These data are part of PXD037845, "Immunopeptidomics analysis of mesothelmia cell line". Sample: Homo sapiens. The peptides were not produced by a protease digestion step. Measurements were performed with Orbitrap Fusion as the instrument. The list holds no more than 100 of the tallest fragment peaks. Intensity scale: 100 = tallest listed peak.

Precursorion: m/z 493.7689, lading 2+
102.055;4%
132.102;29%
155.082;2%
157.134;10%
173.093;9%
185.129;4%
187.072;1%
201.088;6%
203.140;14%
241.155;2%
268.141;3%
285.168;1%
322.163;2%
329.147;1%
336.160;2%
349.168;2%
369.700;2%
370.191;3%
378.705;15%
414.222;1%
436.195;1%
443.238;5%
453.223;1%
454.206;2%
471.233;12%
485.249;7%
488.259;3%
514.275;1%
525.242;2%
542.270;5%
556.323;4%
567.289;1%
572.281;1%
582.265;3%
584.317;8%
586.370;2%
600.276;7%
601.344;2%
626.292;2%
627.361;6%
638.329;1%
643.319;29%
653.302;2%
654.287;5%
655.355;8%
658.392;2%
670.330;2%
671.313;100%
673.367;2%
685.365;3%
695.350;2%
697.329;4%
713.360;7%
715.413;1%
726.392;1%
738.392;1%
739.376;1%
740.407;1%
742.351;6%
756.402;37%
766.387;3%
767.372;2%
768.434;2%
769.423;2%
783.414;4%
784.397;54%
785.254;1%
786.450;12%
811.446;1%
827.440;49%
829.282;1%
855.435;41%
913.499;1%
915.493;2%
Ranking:
#1 AEQRGELAI	medium
#2 AEQRGELAL	very low
Neutral mass: 985.523 Da
What each peak is for the leading candidate: imm(E) 102.055, y1 132.102, a2 173.093, y2-H2O 185.129, internal GE 187.072, b2 201.088, y2 203.140, internal QR 285.168, b3 329.147, b6++ 336.160, internal EQRG 471.233, b4 485.249, a5 514.275, b5-NH3 525.242, b5 542.270, a6 643.319, b6-H2O 653.302, b6-NH3 654.287, y6 658.392, b6 671.313, a7 756.402, b7-H2O 766.387, b7-NH3 767.372, y7-H2O 768.434, y7-NH3 769.423, b7 784.397, y7 786.450, a8 827.440, b8 855.435, y8 915.493